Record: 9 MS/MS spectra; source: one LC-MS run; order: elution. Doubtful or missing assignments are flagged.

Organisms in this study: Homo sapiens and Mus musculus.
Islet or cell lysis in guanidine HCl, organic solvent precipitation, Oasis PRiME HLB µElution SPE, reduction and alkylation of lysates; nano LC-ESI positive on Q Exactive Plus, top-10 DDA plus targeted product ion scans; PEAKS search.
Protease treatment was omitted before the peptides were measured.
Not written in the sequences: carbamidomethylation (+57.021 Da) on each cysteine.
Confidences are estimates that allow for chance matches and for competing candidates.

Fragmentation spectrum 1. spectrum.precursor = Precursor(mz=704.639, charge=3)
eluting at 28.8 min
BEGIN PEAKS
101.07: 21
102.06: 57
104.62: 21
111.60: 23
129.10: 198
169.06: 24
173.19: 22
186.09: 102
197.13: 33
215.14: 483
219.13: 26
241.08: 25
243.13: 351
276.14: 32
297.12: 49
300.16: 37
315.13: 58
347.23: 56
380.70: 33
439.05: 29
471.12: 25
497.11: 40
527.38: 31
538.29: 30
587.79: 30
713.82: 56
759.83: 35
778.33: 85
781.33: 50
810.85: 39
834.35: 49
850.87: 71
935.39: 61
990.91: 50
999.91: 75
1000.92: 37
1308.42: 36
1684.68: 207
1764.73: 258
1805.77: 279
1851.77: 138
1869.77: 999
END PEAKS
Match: LEGQEEEEDNRDSSM(+15.99)KLS [probable, 90%]
PTMs: oxidation on M15
Intensity explained: 74%
Residues the ladder does not order: E7-M15, L17-S18
Assigned peaks:
BEGIN PEAKS
101.07: 21 imm. Q
102.06: 57 imm. E
104.62: 21 n/a
111.60: 23 n/a
129.10: 198 n/a
169.06: 24 n/a
173.19: 22 n/a
186.09: 102 int. GQ
197.13: 33 n/a
215.14: 483 a(2)
219.13: 26 y(2)
241.08: 25 n/a
243.13: 351 b(2)
276.14: 32 n/a
297.12: 49 int. EGQ-H2O
300.16: 37 b(3)
315.13: 58 int. EGQ
347.23: 56 y(3)
380.70: 33 n/a
439.05: 29 n/a
471.12: 25 n/a
497.11: 40 n/a
527.38: 31 n/a
538.29: 30 n/a
587.79: 30 n/a
713.82: 56 y(12)^2
759.83: 35 n/a
778.33: 85 y(13)^2
781.33: 50 n/a
810.85: 39 n/a
834.35: 49 y(14)-NH3^2
850.87: 71 n/a
935.39: 61 y(16)^2
990.91: 50 y(17)-H2O^2
999.91: 75 y(17)^2
1000.92: 37 n/a
1308.42: 36 n/a
1684.68: 207 y(14)
1764.73: 258 n/a
1805.77: 279 y(16)-CH4SO
1851.77: 138 y(16)-H2O
1869.77: 999 y(16)
END PEAKS

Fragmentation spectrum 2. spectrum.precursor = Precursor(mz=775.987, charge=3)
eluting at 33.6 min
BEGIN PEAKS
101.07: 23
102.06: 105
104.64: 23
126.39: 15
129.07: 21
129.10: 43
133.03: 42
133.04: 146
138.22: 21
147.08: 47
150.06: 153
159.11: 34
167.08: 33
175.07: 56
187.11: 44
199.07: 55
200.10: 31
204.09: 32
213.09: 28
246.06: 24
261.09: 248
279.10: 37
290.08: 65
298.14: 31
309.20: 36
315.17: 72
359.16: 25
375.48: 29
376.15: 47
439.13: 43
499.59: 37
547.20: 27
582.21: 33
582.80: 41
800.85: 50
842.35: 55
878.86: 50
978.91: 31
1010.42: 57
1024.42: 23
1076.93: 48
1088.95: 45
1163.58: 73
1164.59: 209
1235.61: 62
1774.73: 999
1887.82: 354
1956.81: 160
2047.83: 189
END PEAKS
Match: SSGGEEEEKPRGEASEDLCEM [probable, 90%]
PTMs: only the fixed ones
Intensity explained: 64%
Residues the ladder does not order: G3-E6, E7-D17
Assigned peaks:
BEGIN PEAKS
101.07: 23 n/a
102.06: 105 imm. E
104.64: 23 n/a
126.39: 15 n/a
129.07: 21 n/a
129.10: 43 n/a
133.03: 42 n/a
133.04: 146 imm. C(cam)
138.22: 21 n/a
147.08: 47 a(2)
150.06: 153 y(1)
159.11: 34 n/a
167.08: 33 n/a
175.07: 56 b(2)
187.11: 44 n/a
199.07: 55 n/a
200.10: 31 n/a
204.09: 32 n/a
213.09: 28 n/a
246.06: 24 n/a
261.09: 248 y(2)-H2O
279.10: 37 y(2)
290.08: 65 int. CE
298.14: 31 n/a
309.20: 36 n/a
315.17: 72 n/a
359.16: 25 n/a
375.48: 29 n/a
376.15: 47 n/a
439.13: 43 y(3)
499.59: 37 n/a
547.20: 27 b(6)
582.21: 33 n/a
582.80: 41 n/a
800.85: 50 n/a
842.35: 55 n/a
878.86: 50 b(17)-H2O^2
978.91: 31 n/a
1010.42: 57 y(17)-H2O^2
1024.42: 23 b(19)^2
1076.93: 48 n/a
1088.95: 45 b(20)^2
1163.58: 73 n/a
1164.59: 209 n/a
1235.61: 62 n/a
1774.73: 999 b(17)
1887.82: 354 b(18)
1956.81: 160 n/a
2047.83: 189 b(19)
END PEAKS

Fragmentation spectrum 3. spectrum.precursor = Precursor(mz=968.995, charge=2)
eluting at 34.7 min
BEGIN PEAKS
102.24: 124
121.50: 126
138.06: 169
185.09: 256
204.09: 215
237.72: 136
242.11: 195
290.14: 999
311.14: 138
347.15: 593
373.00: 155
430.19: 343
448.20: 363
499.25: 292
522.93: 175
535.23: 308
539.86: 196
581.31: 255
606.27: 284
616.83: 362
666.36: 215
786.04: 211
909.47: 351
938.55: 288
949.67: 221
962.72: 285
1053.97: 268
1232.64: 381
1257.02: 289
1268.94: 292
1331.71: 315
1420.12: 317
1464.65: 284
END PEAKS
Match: STQTVAKTTTAAAVASTGPSS [probable, 90%]
PTMs: none
Intensity explained: 55%
Residues the ladder does not order: S1-A12, P19-S21
Assigned peaks:
BEGIN PEAKS
102.24: 124 n/a
121.50: 126 n/a
138.06: 169 n/a
185.09: 256 int. PS
204.09: 215 n/a
237.72: 136 n/a
242.11: 195 int. GPS
290.14: 999 y(3)
311.14: 138 n/a
347.15: 593 y(4)
373.00: 155 n/a
430.19: 343 y(5)-H2O
448.20: 363 y(5)
499.25: 292 b(5)-H2O
522.93: 175 n/a
535.23: 308 y(6)
539.86: 196 n/a
581.31: 255 b(12)^2
606.27: 284 y(7)
616.83: 362 b(13)^2
666.36: 215 b(14)^2
786.04: 211 n/a
909.47: 351 n/a
938.55: 288 n/a
949.67: 221 n/a
962.72: 285 n/a
1053.97: 268 n/a
1232.64: 381 b(13)
1257.02: 289 n/a
1268.94: 292 n/a
1331.71: 315 b(14)
1420.12: 317 n/a
1464.65: 284 n/a
END PEAKS

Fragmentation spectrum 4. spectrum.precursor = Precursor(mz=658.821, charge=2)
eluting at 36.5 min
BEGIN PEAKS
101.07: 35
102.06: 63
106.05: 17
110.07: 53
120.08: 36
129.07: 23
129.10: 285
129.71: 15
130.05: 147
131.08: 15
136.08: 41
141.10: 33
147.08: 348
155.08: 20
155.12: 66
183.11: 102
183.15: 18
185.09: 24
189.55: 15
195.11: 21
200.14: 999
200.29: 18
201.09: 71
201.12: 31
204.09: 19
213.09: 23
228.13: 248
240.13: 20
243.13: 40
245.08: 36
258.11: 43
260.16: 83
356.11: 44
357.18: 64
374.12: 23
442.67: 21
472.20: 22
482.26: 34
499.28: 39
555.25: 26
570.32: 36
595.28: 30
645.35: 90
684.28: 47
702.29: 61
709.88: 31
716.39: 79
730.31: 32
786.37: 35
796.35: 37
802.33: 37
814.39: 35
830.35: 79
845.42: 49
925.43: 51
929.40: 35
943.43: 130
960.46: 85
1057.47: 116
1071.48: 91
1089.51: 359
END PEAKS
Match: NIEDEAKEQIQ [secure, 98%]
PTMs: none
Intensity explained: 67%
Residues the ladder does not order: N1-I2, K7-Q9
Assigned peaks:
BEGIN PEAKS
101.07: 35 imm. Q
102.06: 63 imm. E
106.05: 17 n/a
110.07: 53 n/a
120.08: 36 n/a
129.07: 23 y(1)-H2O
129.10: 285 n/a
129.71: 15 n/a
130.05: 147 y(1)-NH3
131.08: 15 n/a
136.08: 41 n/a
141.10: 33 n/a
147.08: 348 y(1)
155.08: 20 n/a
155.12: 66 n/a
183.11: 102 n/a
183.15: 18 n/a
185.09: 24 n/a
189.55: 15 n/a
195.11: 21 n/a
200.14: 999 a(2)
200.29: 18 n/a
201.09: 71 int. EA
201.12: 31 n/a
204.09: 19 n/a
213.09: 23 n/a
228.13: 248 b(2)
240.13: 20 n/a
243.13: 40 y(2)-NH3
245.08: 36 int. ED
258.11: 43 int. EQ
260.16: 83 y(2)
356.11: 44 int. EDE-H2O
357.18: 64 b(3)
374.12: 23 int. EDE
442.67: 21 n/a
472.20: 22 b(4)
482.26: 34 n/a
499.28: 39 n/a
555.25: 26 n/a
570.32: 36 n/a
595.28: 30 n/a
645.35: 90 y(5)
684.28: 47 n/a
702.29: 61 n/a
709.88: 31 n/a
716.39: 79 y(6)
730.31: 32 n/a
786.37: 35 n/a
796.35: 37 n/a
802.33: 37 n/a
814.39: 35 n/a
830.35: 79 n/a
845.42: 49 n/a
925.43: 51 n/a
929.40: 35 n/a
943.43: 130 y(8)-NH3
960.46: 85 y(8)
1057.47: 116 b(9)
1071.48: 91 y(9)-H2O
1089.51: 359 y(9)
END PEAKS

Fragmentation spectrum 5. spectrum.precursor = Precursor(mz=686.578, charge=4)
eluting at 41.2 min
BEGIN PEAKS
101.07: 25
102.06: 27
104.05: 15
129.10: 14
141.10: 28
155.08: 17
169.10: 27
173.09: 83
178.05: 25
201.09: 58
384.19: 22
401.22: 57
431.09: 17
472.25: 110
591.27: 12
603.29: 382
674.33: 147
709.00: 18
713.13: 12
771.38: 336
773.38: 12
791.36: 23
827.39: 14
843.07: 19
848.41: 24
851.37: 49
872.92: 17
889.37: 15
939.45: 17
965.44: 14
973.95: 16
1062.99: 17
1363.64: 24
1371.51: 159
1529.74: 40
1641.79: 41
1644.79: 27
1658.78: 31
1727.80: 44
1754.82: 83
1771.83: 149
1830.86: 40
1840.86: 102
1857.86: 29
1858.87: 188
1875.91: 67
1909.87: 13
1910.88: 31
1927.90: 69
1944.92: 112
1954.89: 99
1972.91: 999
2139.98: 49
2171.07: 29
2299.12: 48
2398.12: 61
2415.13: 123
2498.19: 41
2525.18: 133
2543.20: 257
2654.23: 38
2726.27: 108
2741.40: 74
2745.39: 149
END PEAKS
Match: AEQDEMRLELQRSANSNPAMAPRE [probable, 90%]
PTMs: none
Intensity explained: 72%
Residues the ladder does not order: A1-E2, D4-E5, M6-N15, P22-E24
Assigned peaks:
BEGIN PEAKS
101.07: 25 imm. Q
102.06: 27 imm. E
104.05: 15 imm. M
129.10: 14 n/a
141.10: 28 int. PA-CO
155.08: 17 n/a
169.10: 27 int. PA
173.09: 83 a(2)
178.05: 25 n/a
201.09: 58 b(2)
384.19: 22 y(3)-NH3
401.22: 57 y(3)
431.09: 17 n/a
472.25: 110 y(4)
591.27: 12 n/a
603.29: 382 y(5)
674.33: 147 y(6)
709.00: 18 n/a
713.13: 12 n/a
771.38: 336 y(7)
773.38: 12 n/a
791.36: 23 n/a
827.39: 14 n/a
843.07: 19 n/a
848.41: 24 y(22)^3
851.37: 49 n/a
872.92: 17 n/a
889.37: 15 n/a
939.45: 17 n/a
965.44: 14 n/a
973.95: 16 n/a
1062.99: 17 n/a
1363.64: 24 n/a
1371.51: 159 n/a
1529.74: 40 n/a
1641.79: 41 n/a
1644.79: 27 n/a
1658.78: 31 n/a
1727.80: 44 n/a
1754.82: 83 b(15)-NH3
1771.83: 149 b(15)
1830.86: 40 n/a
1840.86: 102 b(16)-H2O
1857.86: 29 n/a
1858.87: 188 b(16)
1875.91: 67 n/a
1909.87: 13 n/a
1910.88: 31 n/a
1927.90: 69 n/a
1944.92: 112 a(17)
1954.89: 99 b(17)-H2O
1972.91: 999 b(17)
2139.98: 49 n/a
2171.07: 29 y(19)
2299.12: 48 n/a
2398.12: 61 y(21)-NH3
2415.13: 123 y(21)
2498.19: 41 n/a
2525.18: 133 y(22)-H2O
2543.20: 257 y(22)
2654.23: 38 y(23)-H2O
2726.27: 108 n/a
2741.40: 74 n/a
2745.39: 149 n/a
END PEAKS

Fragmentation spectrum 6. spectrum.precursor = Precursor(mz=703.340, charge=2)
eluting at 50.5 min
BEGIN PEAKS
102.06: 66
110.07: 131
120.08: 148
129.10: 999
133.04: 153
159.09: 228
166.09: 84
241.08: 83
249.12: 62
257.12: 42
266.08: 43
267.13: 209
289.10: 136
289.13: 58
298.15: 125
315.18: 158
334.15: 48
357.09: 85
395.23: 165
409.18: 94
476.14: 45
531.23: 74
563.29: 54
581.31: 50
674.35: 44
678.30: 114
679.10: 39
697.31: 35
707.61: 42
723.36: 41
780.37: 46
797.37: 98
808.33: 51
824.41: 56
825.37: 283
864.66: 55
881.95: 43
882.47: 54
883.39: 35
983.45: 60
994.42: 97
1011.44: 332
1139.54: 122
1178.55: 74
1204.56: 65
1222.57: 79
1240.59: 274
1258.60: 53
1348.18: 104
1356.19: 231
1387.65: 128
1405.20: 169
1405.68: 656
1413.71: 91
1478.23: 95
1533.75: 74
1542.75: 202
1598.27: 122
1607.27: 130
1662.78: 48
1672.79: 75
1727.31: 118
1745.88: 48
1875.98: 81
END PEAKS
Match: AGCKNFFWKTF [secure, 99%]
PTMs: only the fixed ones
Intensity explained: 37%
Residues the ladder does not order: A1-C3, K4-N5
Assigned peaks:
BEGIN PEAKS
102.06: 66 n/a
110.07: 131 n/a
120.08: 148 imm. F
129.10: 999 n/a
133.04: 153 imm. C(cam)
159.09: 228 imm. W
166.09: 84 y(1)
241.08: 83 n/a
249.12: 62 y(2)-H2O
257.12: 42 n/a
266.08: 43 n/a
267.13: 209 y(2)
289.10: 136 b(3)
289.13: 58 n/a
298.15: 125 n/a
315.18: 158 n/a
334.15: 48 n/a
357.09: 85 n/a
395.23: 165 y(3)
409.18: 94 int. NFF
476.14: 45 n/a
531.23: 74 b(5)
563.29: 54 y(4)-H2O
581.31: 50 y(4)
674.35: 44 n/a
678.30: 114 b(6)
679.10: 39 n/a
697.31: 35 n/a
707.61: 42 n/a
723.36: 41 n/a
780.37: 46 n/a
797.37: 98 a(7)
808.33: 51 n/a
824.41: 56 n/a
825.37: 283 b(7)
864.66: 55 n/a
881.95: 43 n/a
882.47: 54 n/a
883.39: 35 n/a
983.45: 60 a(8)
994.42: 97 b(8)-NH3
1011.44: 332 b(8)
1139.54: 122 b(9)
1178.55: 74 n/a
1204.56: 65 n/a
1222.57: 79 b(10)-H2O
1240.59: 274 b(10)
1258.60: 53 n/a
1348.18: 104 n/a
1356.19: 231 n/a
1387.65: 128 n/a
1405.20: 169 n/a
1405.68: 656 n/a
1413.71: 91 n/a
1478.23: 95 n/a
1533.75: 74 n/a
1542.75: 202 n/a
1598.27: 122 n/a
1607.27: 130 n/a
1662.78: 48 n/a
1672.79: 75 n/a
1727.31: 118 n/a
1745.88: 48 n/a
1875.98: 81 n/a
END PEAKS

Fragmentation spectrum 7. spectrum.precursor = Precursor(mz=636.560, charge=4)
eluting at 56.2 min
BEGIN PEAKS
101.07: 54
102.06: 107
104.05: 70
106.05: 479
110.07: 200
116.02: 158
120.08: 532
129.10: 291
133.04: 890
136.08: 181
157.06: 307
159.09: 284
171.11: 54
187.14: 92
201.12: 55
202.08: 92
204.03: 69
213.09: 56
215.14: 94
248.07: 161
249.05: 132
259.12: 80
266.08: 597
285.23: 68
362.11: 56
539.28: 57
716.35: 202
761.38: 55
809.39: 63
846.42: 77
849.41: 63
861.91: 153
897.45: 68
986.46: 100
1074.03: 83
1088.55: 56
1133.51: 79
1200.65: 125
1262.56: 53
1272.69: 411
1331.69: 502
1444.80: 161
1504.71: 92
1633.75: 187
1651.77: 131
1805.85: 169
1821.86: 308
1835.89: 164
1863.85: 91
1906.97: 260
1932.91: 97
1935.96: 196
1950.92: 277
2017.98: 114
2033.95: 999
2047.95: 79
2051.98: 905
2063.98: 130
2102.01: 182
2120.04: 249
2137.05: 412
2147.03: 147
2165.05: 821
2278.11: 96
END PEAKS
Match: SNCFAIRHFENKFAVETLICS [secure, 99%]
PTMs: only the fixed ones
Intensity explained: 62%
Residues the ladder does not order: S1-N2, F4-R7, N11-K12
Assigned peaks:
BEGIN PEAKS
101.07: 54 n/a
102.06: 107 imm. E
104.05: 70 n/a
106.05: 479 y(1)
110.07: 200 imm. H
116.02: 158 n/a
120.08: 532 imm. F
129.10: 291 n/a
133.04: 890 imm. C(cam)
136.08: 181 n/a
157.06: 307 n/a
159.09: 284 n/a
171.11: 54 int. AV
187.14: 92 int. TL-CO
201.12: 55 n/a
202.08: 92 b(2)
204.03: 69 n/a
213.09: 56 n/a
215.14: 94 int. TL
248.07: 161 y(2)-H2O
249.05: 132 n/a
259.12: 80 n/a
266.08: 597 y(2)
285.23: 68 n/a
362.11: 56 b(3)
539.28: 57 n/a
716.35: 202 n/a
761.38: 55 n/a
809.39: 63 n/a
846.42: 77 n/a
849.41: 63 b(7)
861.91: 153 b(14)^2
897.45: 68 n/a
986.46: 100 b(8)
1074.03: 83 b(18)-H2O^2
1088.55: 56 n/a
1133.51: 79 b(9)
1200.65: 125 n/a
1262.56: 53 b(10)
1272.69: 411 n/a
1331.69: 502 n/a
1444.80: 161 n/a
1504.71: 92 b(12)
1633.75: 187 b(13)-H2O
1651.77: 131 b(13)
1805.85: 169 n/a
1821.86: 308 b(15)
1835.89: 164 n/a
1863.85: 91 n/a
1906.97: 260 n/a
1932.91: 97 b(16)-H2O
1935.96: 196 n/a
1950.92: 277 b(16)
2017.98: 114 y(17)-NH3
2033.95: 999 b(17)-H2O
2047.95: 79 n/a
2051.98: 905 b(17)
2063.98: 130 n/a
2102.01: 182 n/a
2120.04: 249 n/a
2137.05: 412 a(18)
2147.03: 147 b(18)-H2O
2165.05: 821 b(18)
2278.11: 96 b(19)
END PEAKS

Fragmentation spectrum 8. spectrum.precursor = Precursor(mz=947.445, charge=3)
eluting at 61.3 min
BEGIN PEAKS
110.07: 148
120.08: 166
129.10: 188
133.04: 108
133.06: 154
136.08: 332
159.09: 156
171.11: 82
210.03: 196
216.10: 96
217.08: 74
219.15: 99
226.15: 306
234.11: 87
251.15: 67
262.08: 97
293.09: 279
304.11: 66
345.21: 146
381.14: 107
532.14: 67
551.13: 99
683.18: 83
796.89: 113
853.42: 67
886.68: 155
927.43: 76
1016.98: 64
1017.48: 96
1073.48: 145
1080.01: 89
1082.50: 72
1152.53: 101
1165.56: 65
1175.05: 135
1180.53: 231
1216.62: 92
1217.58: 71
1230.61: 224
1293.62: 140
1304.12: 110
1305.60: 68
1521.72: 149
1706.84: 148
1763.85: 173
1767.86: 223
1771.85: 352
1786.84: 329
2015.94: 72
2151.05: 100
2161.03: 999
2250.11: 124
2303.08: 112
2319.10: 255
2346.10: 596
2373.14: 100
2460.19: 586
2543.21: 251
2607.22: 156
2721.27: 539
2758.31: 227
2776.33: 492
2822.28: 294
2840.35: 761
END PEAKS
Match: TSDYSKYLDSRRAQDFVQWLM(+15.99)NT [probable, 90%]
PTMs: oxidation on M21
Intensity explained: 40%
Residues the ladder does not order: T1-D3, Y4-K6, Y7-D9, S10-D15, F16-V17, W19-L20
Assigned peaks:
BEGIN PEAKS
110.07: 148 n/a
120.08: 166 imm. F
129.10: 188 n/a
133.04: 108 n/a
133.06: 154 n/a
136.08: 332 imm. Y
159.09: 156 imm. W
171.11: 82 n/a
210.03: 196 n/a
216.10: 96 y(2)-H2O
217.08: 74 y(2)-NH3
219.15: 99 n/a
226.15: 306 n/a
234.11: 87 y(2)
251.15: 67 n/a
262.08: 97 n/a
293.09: 279 n/a
304.11: 66 b(3)
345.21: 146 n/a
381.14: 107 y(3)
532.14: 67 n/a
551.13: 99 n/a
683.18: 83 n/a
796.89: 113 n/a
853.42: 67 n/a
886.68: 155 n/a
927.43: 76 n/a
1016.98: 64 b(17)^2
1017.48: 96 n/a
1073.48: 145 b(9)
1080.01: 89 y(17)^2
1082.50: 72 n/a
1152.53: 101 n/a
1165.56: 65 b(19)-NH3^2
1175.05: 135 n/a
1180.53: 231 n/a
1216.62: 92 n/a
1217.58: 71 n/a
1230.61: 224 b(20)^2
1293.62: 140 n/a
1304.12: 110 b(21)^2
1305.60: 68 n/a
1521.72: 149 n/a
1706.84: 148 n/a
1763.85: 173 n/a
1767.86: 223 y(14)
1771.85: 352 n/a
1786.84: 329 b(15)
2015.94: 72 b(17)-NH3
2151.05: 100 n/a
2161.03: 999 b(18)
2250.11: 124 n/a
2303.08: 112 n/a
2319.10: 255 n/a
2346.10: 596 n/a
2373.14: 100 n/a
2460.19: 586 b(20)
2543.21: 251 b(21)-CH4SO
2607.22: 156 b(21)
2721.27: 539 b(22)
2758.31: 227 n/a
2776.33: 492 n/a
2822.28: 294 n/a
2840.35: 761 n/a
END PEAKS

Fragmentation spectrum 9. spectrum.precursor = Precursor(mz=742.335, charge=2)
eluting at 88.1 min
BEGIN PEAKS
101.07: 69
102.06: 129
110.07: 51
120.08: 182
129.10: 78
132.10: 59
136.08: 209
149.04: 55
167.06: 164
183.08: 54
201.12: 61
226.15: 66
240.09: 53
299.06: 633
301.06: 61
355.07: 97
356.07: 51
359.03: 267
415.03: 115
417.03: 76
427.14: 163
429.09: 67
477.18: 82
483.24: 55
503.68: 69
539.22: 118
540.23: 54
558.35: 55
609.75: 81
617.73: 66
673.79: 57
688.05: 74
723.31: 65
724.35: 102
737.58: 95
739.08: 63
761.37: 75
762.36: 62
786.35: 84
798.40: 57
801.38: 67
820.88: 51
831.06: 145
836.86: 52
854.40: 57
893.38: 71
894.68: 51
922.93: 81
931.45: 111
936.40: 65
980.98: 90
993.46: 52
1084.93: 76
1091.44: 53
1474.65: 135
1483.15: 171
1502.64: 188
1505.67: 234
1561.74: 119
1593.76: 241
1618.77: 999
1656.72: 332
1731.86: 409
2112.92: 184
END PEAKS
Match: not identified